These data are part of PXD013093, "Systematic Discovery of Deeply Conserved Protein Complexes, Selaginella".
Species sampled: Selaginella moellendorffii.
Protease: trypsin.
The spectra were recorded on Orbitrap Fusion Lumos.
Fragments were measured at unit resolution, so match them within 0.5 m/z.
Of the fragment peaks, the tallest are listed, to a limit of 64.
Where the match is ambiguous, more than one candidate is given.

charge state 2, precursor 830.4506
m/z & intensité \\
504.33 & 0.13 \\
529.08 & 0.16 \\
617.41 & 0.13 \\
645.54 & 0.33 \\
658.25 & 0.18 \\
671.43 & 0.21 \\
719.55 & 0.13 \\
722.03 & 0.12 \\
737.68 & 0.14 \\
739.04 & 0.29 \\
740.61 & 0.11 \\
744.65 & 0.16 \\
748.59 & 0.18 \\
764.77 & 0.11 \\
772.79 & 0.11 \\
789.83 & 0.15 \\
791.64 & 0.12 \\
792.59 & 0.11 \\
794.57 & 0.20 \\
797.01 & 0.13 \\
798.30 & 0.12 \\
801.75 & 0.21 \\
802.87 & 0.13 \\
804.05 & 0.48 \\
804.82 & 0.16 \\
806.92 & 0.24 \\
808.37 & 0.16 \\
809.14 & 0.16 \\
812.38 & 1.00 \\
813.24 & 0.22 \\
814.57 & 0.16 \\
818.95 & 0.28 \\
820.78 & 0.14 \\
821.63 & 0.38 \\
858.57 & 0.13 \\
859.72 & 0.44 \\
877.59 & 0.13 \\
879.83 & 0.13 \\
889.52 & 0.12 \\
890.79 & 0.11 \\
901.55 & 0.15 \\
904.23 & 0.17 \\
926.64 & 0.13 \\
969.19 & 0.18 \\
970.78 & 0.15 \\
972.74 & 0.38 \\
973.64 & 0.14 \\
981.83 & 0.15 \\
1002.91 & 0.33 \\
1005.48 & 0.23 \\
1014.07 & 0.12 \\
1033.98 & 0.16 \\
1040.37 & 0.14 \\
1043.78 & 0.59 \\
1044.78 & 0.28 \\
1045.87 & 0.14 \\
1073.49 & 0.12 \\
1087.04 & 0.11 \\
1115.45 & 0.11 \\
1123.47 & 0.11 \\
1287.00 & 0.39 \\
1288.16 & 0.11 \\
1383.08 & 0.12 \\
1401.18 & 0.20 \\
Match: FLINEALDVIEAAGGK (high, 90%)
Chemical formula: C75H122N18O24 | Calculated mass: 1658.8879 Da | Mass error: -0.8 ppm | Explained intensity: 29% | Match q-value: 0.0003 | Precursor neutral mass: 1658.887 Da | Residues the ladder does not order: F1-I3, N4-E5, I10-K16
Labelled peaks: 617.41 (b5) | 645.54 (y7) | 744.65 (y8) | 801.75 (b7) | 802.87 (b7 M+1) | 821.63 (parent-H2O^2) | 859.72 (y9) | 972.74 (y10) | 973.64 (y10 M+1) | 1043.78 (y11) | 1044.78 (y11 M+1) | 1287.00 (y13) | 1288.16 (y13 M+1)